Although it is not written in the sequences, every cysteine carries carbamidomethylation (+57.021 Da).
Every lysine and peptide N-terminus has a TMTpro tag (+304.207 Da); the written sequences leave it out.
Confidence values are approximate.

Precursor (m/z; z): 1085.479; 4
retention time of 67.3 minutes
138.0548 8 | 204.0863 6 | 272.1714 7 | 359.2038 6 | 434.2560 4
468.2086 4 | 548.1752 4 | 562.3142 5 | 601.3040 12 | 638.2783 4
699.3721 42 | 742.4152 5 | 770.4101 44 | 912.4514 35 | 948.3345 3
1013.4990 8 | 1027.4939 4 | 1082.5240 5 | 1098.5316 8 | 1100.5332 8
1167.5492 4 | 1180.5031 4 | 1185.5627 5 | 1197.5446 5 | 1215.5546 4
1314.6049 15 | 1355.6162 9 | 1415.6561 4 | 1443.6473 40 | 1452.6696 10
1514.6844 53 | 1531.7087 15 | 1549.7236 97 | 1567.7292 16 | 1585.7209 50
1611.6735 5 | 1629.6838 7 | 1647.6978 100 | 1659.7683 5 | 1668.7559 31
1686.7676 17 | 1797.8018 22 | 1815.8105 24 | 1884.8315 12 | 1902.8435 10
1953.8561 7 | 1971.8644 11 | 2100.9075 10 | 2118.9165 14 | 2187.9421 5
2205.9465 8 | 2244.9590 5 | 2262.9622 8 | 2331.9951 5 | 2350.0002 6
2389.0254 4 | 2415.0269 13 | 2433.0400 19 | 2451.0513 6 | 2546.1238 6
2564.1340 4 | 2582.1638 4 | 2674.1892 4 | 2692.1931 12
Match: EGAHAPCASEEAATESSESGSTLQPPS[+79.9663]ADSTPDVNQSPR (leaning); alternatively EGAHAPCASEEAATESSESGSTLQPPSADS[+79.9663]TPDVNQSPR (doubtful)
Source protein: MAP kinase-activating death domain protein (Madd, O08873)
Fragment annotation (first sequence):
272.1714  y2
359.2038  y3
434.2560  b1
548.1752  int. PPS[+79.9663]AD
562.3142  b3
601.3040  y5
699.3721  b4
742.4152  a5
770.4101  b5
912.4514  y8
1013.4990  y9
1027.4939  b7
1082.5240  y10-H2O
1098.5316  b8
1100.5332  y10
1167.5492  b9-H2O
1185.5627  b9
1197.5446  y11-H2O
1215.5546  y11
1314.6049  b10
1355.6162  y13-H3PO4
1415.6561  a11
1443.6473  b11
1452.6696  y14-H3PO4
1514.6844  b12
1549.7236  y15-H3PO4
1585.7209  b13
1611.6735  b29-NH3++
1629.6838  y15-H2O
1647.6978  y15
1668.7559  b14-H2O
1686.7676  b14
1797.8018  b15-H2O
1815.8105  b15
1884.8315  b16-H2O
1902.8435  b16
1971.8644  b17-H2O
2100.9075  b18-H2O
2118.9165  b18
2187.9421  b19-H2O
2205.9465  b19
2244.9590  b20-H2O
2262.9622  b20
2331.9951  b21-H2O
2350.0002  b21
2433.0400  b22-H2O
2451.0513  b22
2546.1238  b23-H2O
2564.1340  b23
2674.1892  b24-H2O
2692.1931  b24

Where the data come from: The biological source of the sample is Rattus norvegicus. Conditions of this sample: material: hippocampus; time: aged (70 weeks old at start); extract: phosphopeptide enrichment; tmt mix: ethanol gavage and water gavage rats; fraction: 11. Proteins were subjected to digestion with trypsin. These spectra were measured on Q Exactive HF.